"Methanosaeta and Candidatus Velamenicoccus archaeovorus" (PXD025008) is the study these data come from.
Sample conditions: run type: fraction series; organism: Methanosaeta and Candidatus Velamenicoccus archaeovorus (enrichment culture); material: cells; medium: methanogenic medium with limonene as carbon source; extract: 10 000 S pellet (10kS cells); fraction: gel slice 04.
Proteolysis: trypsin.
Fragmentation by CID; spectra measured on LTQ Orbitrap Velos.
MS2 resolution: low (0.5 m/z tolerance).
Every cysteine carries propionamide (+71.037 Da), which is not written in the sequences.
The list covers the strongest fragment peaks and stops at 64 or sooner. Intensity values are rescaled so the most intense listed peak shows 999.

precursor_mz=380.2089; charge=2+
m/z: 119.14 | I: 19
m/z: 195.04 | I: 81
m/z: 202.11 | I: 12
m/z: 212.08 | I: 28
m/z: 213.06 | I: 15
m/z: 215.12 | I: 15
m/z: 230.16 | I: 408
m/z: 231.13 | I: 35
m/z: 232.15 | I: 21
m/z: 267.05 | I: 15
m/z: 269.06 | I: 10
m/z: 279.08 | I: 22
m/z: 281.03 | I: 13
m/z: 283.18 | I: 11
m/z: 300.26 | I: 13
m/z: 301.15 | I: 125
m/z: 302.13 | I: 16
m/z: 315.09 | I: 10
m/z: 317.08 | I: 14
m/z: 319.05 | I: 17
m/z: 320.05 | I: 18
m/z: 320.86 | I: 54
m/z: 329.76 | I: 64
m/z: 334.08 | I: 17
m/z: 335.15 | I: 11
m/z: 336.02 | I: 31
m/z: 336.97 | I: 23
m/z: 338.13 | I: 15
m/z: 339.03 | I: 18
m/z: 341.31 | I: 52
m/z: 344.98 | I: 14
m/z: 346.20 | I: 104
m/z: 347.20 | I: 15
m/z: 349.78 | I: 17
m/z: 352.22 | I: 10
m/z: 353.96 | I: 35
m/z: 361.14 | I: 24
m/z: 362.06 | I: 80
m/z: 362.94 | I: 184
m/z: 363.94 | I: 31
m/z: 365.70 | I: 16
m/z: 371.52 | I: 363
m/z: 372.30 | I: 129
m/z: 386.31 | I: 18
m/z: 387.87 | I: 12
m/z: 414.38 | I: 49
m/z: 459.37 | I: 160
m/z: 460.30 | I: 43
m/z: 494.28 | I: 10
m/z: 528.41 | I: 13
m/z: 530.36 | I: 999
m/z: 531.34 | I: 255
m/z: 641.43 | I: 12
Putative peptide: TQAINGR (99%)
Modifications: none
Elemental formula: C30H54N12O11
Bond coverage: 5 of 6
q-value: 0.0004
Residues whose order the peaks leave open: G6-R7
Fragment annotation:
212.08 → b2-H2O+
230.16 → b2+
232.15 → y2+
301.15 → b3+
329.76 → y6++
346.20 → y3+
371.52 → precursor-H2O++
414.38 → b4+
459.37 → y4+
460.30 → y4+ 13C
530.36 → y5+
531.34 → y5+ 13C